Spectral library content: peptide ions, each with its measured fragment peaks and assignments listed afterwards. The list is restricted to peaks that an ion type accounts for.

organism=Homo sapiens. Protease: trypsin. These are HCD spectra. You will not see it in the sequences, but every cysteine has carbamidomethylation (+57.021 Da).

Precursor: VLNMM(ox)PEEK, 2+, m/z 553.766
  129.103 (16) = y1-H2O
  130.086 (5) = y1-NH3
  147.113 (7) = y1
  185.165 (100) = a2
  213.160 (35) = b2
  218.096 (3) = internal NM-CO
  227.103 (5) = internal PE
  228.135 (9) = internal LN
  246.091 (3) = internal NM
  258.145 (8) = y2-H2O
  276.155 (12) = y2
  327.203 (12) = b3
  356.146 (8) = internal PEE
  359.173 (2) = internal LNM
  387.190 (2) = y3-H2O
  393.127 (8) = internal NMM(ox)
  405.202 (2) = y3
  447.688 (5) = y7^2+
  484.241 (7) = y4-H2O
  502.251 (68) = y4
  504.235 (5) = y8^2+
  585.293 (6) = y5-CH4SO
  631.273 (3) = y5-H2O
  649.287 (17) = y5
  716.325 (9) = y6-CH4SO
  780.327 (26) = y6
  830.372 (45) = y7-CH4SO
  877.346 (13) = y7-NH3
  894.371 (86) = y7
  943.461 (8) = y8-CH4SO
  990.436 (3) = y8-NH3
  1007.451 (14) = y8
Probability correct: 90%
Other contenders: VLNM(ox)MPEEK, 10%

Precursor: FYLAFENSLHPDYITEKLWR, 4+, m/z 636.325
  110.072 (18) = imm H
  120.081 (100) = imm F
  136.076 (73) = imm Y
  157.134 (13) = internal LA-CO
  175.119 (5) = y1
  185.129 (10) = internal LA
  191.118 (20) = internal AF-CO
  213.087 (6) = internal PD
  219.113 (6) = internal AF
  235.120 (3) = internal HP
  249.123 (14) = internal FE-CO
  249.159 (13) = internal YL-CO
  251.151 (2) = internal LH
  277.118 (10) = internal FE
  277.154 (6) = internal YL
  283.144 (96) = a2
  311.139 (35) = b2
  361.198 (7) = y2
  376.150 (5) = internal PDY
  416.736 (3) = y6^2+
  424.225 (9) = b3
  452.223 (3) = internal NSLH
  474.282 (9) = y3
  554.810 (6) = y8^2+
  591.299 (2) = y14^3+
  602.386 (10) = y4
  660.852 (20) = y10^2+
  683.348 (9) = y16^3+
  683.681 (12) = y16^3+ M+1
  707.025 (7) = y17^3+
  720.372 (10) = y11-H2O^2+
  729.377 (15) = y11^2+
  731.420 (8) = y5
  785.911 (3) = y12^2+
  799.374 (3) = b13^2+
  829.438 (10) = y13^2+
  832.469 (22) = y6
  886.457 (16) = y14^2+
  941.977 (5) = y15-H2O^2+
  942.474 (7) = y15-NH3^2+
  950.977 (19) = y15^2+
  1015.982 (4) = y16-NH3^2+
  1024.521 (21) = y16^2+
  1060.026 (10) = y17^2+
  1108.624 (10) = y8
  1223.643 (2) = y9
  1224.652 (3) = y9 M+1
  1320.699 (47) = y10
  1457.762 (5) = y11
  1458.757 (6) = y11 M+1
Probability correct: 99%